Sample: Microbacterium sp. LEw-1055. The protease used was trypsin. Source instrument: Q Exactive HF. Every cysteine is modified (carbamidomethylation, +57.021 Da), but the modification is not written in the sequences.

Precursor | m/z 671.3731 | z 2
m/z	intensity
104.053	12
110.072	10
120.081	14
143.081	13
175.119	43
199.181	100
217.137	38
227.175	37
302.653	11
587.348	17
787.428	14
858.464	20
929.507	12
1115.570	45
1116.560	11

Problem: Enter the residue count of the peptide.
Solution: Its length is 13 residues.

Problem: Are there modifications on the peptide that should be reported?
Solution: Reportable modification: yes; deamidation on Q12.

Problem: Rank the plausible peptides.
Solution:
1. IIADAAAEGLIQ[Deamidated]R (prob. 95%)

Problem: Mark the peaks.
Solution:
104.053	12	unknown
110.072	10	unknown
120.081	14	unknown
143.081	13	AA internal
175.119	43	y(1)
199.181	100	a(2)
217.137	38	unknown
227.175	37	b(2)
302.653	11	unknown
587.348	17	y(5)
787.428	14	y(7)
858.464	20	y(8)
929.507	12	y(9)
1115.570	45	y(11)
1116.560	11	unknown